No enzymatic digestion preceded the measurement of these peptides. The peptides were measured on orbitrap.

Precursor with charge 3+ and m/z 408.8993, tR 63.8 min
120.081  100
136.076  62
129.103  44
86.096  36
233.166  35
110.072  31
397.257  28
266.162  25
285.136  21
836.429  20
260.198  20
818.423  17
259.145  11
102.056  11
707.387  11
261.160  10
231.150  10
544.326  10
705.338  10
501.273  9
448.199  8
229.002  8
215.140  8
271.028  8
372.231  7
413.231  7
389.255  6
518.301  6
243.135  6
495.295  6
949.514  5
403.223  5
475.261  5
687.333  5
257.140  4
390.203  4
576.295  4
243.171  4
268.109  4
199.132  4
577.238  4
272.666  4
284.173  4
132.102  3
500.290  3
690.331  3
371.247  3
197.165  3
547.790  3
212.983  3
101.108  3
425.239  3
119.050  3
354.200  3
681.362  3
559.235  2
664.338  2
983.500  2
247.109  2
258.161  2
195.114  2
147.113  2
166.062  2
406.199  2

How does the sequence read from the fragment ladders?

Precursor m/z = 408.8993, charge = 3+, neutral mass = 1223.676 Da.

Reading the y ions from the C-terminus, with water plus a proton (19.018) as the start:
y1 132.102: +113.084 = L/I
y2 260.198: +128.096 = K
y3 397.257: +137.059 = H
y4 544.326: +147.069 = F
y5 707.387: +163.061 = Y
y6 836.429: +129.042 = E
y7 949.514: +113.085 = L/I
From the last y ion to the whole peptide (MH+): 275.17 = possibly F + K

With a proton (1.007) as the starting point, the b ladder from the N-terminus reads:
b? 389.255: +388.248 = residues not identified by this step
b? 518.301: +129.046 = E
b? 681.362: +163.061 = Y

Together the steps give [275.17]LEYFHKL, with each open stretch written as its mass. Any L could be I.

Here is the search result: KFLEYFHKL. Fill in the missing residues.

- KF: calculated 275.163, observed 275.17
Its calculated mass is 1223.670 Da, and the precursor gives 1223.676.

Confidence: 99%
Fragment assignments: imm(L/I) (86.096) | a1 (101.108) | imm(E) (102.056) | imm(H) (110.072) | imm(F) (120.081) | y1 (132.102) | imm(Y) (136.076) | y3^2+ (199.132) | internal LE-CO (215.140) | internal FL-CO (233.166) | internal LE (243.135) | y2-NH3 (243.171) | internal FH-CO (257.140) | b2-H2O (258.161) | b2-NH3 (259.145) | y2 (260.198) | internal FL (261.160) | internal HK (266.162) | y4^2+ (272.666) | internal FH (285.136) | y5^2+ (354.200) | b3-H2O (371.247) | b3-NH3 (372.231) | b3 (389.255) | internal FLE (390.203) | y3 (397.257) | parent-NH3^3+ (403.223) | internal LEY (406.199) | internal FHK (413.231) | internal YFH (448.199) | y7^2+ (475.261) | b4-H2O (500.290) | b4-NH3 (501.273) | b4 (518.301) | y4 (544.326) | internal YFHK (576.295) | internal EYFH (577.238) | b5-NH3 (664.338) | b5 (681.362) | y5 (707.387) | y6-H2O (818.423) | y6 (836.429) | y7 (949.514)